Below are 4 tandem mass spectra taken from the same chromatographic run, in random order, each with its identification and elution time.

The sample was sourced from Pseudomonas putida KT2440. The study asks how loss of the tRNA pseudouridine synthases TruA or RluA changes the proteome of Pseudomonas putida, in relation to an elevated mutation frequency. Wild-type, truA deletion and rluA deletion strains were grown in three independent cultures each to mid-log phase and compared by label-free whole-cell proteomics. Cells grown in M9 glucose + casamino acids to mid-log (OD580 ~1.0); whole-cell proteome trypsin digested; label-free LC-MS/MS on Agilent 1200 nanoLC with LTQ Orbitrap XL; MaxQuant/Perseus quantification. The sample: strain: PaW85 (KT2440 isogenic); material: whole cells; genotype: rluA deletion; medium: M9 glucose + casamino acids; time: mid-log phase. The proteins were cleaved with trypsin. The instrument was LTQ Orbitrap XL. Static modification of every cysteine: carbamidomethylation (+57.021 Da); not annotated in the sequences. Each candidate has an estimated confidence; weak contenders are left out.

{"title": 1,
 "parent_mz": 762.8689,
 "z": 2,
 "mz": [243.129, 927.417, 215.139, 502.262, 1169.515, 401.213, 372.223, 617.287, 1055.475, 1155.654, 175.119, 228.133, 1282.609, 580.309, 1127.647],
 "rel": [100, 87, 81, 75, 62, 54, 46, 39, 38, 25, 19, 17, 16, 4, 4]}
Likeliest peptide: ELLNQYFDTPER (confidence 99%)
Labelled peaks: 175.119 (y1), 215.139 (a2), 228.133 (internal LN), 243.129 (b2), 401.213 (y3), 502.262 (y4), 580.309 (b5-H2O), 617.287 (y5), 927.417 (y7), 1055.475 (y8), 1169.515 (y9), 1282.609 (y10)
RT: 156.7 min

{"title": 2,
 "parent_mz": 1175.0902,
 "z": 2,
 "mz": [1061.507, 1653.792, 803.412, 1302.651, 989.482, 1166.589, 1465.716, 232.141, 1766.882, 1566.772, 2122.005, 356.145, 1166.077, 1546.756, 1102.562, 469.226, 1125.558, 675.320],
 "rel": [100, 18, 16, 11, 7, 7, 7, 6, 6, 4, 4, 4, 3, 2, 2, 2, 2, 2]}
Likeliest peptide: VKPEELSTYEALADKQWEGR (confidence 99%)
Labelled peaks: 232.141 (y2), 356.145 (internal PEE), 675.320 (y5), 803.412 (y6), 989.482 (y8), 1061.507 (y18++), 1102.562 (y9), 1125.558 (y19++), 1166.077 (precursor-H2O++), 1166.589 (precursor-NH3++), 1302.651 (y11), 1465.716 (y12), 1546.756 (b14), 1566.772 (y13), 1653.792 (y14), 1766.882 (y15), 2122.005 (y18)
RT: 155.5 min

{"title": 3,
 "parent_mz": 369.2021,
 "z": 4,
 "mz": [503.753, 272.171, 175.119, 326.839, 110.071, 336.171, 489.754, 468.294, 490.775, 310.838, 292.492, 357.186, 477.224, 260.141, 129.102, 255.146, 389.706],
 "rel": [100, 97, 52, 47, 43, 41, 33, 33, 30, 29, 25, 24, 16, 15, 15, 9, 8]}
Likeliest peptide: RAEHQRPMPVPR (confidence 99%)
Labelled peaks: 110.071 (imm. H), 175.119 (y1), 255.146 (y2-NH3), 260.141 (b6+++), 272.171 (y2), 292.492 (b7+++), 336.171 (b8+++), 357.186 (b3), 389.706 (b6++), 468.294 (y4), 477.224 (b4-NH3), 490.775 (y8++), 503.753 (b8++)
RT: 33.6 min

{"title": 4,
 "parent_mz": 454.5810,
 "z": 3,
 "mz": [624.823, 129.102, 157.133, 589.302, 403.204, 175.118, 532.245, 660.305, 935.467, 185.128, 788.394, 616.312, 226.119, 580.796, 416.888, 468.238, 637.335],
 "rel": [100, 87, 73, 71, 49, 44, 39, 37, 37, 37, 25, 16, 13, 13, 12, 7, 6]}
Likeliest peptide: LANKFKQEGNGR (confidence 99%)
Labelled peaks: 157.133 (a2), 175.118 (y1), 185.128 (b2), 403.204 (y4), 416.888 (y11+++), 468.238 (y8++), 532.245 (y5), 580.796 (y10-NH3++), 589.302 (y10++), 616.312 (y11-NH3++), 624.823 (y11++), 660.305 (y6), 788.394 (y7), 935.467 (y8)
RT: 31.8 min